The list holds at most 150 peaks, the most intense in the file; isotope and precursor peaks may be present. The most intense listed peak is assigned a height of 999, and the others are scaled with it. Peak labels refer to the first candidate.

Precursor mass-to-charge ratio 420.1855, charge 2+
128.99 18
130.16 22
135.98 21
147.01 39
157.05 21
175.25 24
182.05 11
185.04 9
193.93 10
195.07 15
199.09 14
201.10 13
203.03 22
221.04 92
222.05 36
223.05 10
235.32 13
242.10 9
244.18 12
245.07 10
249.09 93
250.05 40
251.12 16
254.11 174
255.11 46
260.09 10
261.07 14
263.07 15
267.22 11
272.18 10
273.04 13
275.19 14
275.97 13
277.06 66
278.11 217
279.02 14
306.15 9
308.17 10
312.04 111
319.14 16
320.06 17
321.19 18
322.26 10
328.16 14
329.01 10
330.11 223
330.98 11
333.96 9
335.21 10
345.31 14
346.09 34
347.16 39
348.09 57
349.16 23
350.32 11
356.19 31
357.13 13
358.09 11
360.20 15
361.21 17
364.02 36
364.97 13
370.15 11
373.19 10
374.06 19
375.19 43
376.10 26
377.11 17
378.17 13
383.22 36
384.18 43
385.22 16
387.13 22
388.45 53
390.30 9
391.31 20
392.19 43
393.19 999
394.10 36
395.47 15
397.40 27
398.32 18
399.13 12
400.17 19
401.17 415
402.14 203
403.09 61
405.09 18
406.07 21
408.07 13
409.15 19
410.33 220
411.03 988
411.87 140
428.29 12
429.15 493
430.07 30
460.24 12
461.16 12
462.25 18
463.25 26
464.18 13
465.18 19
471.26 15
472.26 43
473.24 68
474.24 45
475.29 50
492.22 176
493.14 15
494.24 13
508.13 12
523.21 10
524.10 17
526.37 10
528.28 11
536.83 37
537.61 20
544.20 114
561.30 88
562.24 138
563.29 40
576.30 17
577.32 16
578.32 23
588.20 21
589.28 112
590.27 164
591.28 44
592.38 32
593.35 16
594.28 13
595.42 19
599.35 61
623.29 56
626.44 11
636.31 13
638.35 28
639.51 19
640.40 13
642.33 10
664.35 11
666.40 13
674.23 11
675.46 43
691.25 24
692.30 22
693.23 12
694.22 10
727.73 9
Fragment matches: 147.01 y1, 278.11 y2, 393.19 y3, 492.22 y4, 623.29 y5, 312.04 y5++, 348.09 b3, 562.24 b5, 375.19 y3-H2O, 330.11 b3-H2O, 429.15 b4-H2O, 544.20 b5-H2O, 411.03 prec-H2O++, 394.10 y3 M+1, 430.07 b4-H2O M+1, 493.14 y4 M+1, 563.29 b5 M+1
Best match: ESMVDMK [0.99]
Elemental formula: C33H58N8O13S2 | Matched intensity: 47% | Source protein: Probable cytosol aminopeptidase (pepA, A0A7V9Z7X7) | Position in protein: 280-286 | Precursor neutral mass: 838.356 Da | Residues the ladder does not order: E1-S2

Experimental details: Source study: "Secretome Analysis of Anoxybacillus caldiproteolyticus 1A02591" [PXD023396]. Material from Thermaerobacillus caldiproteolyticus was analysed. The sample: strain: 1A02591; material: culture supernatant (secretome); medium: casein medium (0.3% casein, 0.2% yeast extract, artificial seawater, pH 7.5); time: 12 h growth at 55°C; extract: TCA/acetone precipitated proteins, trypsin digest; genome: JAEILW000000000. The proteins had been digested by trypsin. Note that the data were acquired on LTQ Orbitrap Elite with CID fragmentation. MS2 resolution: low (0.5 m/z tolerance).